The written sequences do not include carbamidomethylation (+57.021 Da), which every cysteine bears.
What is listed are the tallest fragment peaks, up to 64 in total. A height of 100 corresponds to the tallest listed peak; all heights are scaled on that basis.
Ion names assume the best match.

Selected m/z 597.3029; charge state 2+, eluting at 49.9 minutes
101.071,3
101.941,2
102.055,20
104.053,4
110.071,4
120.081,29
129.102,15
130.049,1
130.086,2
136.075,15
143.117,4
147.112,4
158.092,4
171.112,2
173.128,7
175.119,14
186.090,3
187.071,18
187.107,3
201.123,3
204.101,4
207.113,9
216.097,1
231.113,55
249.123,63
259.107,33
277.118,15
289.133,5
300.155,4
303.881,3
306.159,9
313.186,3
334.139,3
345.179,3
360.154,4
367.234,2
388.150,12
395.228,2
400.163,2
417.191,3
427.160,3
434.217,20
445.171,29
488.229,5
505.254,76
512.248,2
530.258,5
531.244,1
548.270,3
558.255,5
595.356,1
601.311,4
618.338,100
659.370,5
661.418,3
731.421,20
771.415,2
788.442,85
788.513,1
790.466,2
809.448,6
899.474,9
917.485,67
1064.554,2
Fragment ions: 175.119 (y1 +R), 306.159 (y2 +M), 434.217 (y3 +Q), 505.254 (y4 +A), 618.338 (y5 +L), 731.421 (y6 +L), 788.442 (y7 +G), 917.485 (y8 +E), 1064.554 (y9 +F), 277.118 (b2 +EF), 158.092 (y1-NH3), 289.133 (y2-NH3), 417.191 (y3-NH3), 488.229 (y4-NH3), 601.311 (y5-NH3), 771.415 (y7-NH3), 899.474 (y8-H2O), 259.107 (b2-H2O), 388.150 (b3-H2O), 445.171 (b4-H2O), 558.255 (b5-H2O), 102.055 (a1), 249.123 (a2), 143.117 (internal GL-CO), 171.112 (internal GL), 187.071 (internal EG), 300.155 (internal EGL), 313.186 (internal LAQ), 334.139 (internal FEG), 101.071 (imm(Q)), 104.053 (imm(M)), 120.081 (imm(F))
Likeliest peptide: EFEGLLAQMR [99%]
Monoisotopic mass: 1192.5910 Da; Precursor error: +0.2 ppm; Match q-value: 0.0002; Source protein: LIM and calponin homology domains-containing protein 1 (LIMCH1, Q9UPQ0); Location: 152-161; Protein's organism: Homo sapiens; Measured neutral mass: 1192.591 Da

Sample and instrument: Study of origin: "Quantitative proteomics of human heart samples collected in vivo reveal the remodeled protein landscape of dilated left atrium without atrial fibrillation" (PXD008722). Material from Homo sapiens was analysed. Conditions of this sample: material: right atrium biopsy; clinical group: mitral valve regurgitation; fraction: 9. Enzyme: trypsin. The fragmentation method was HCD, and the measurements were made on Q Exactive.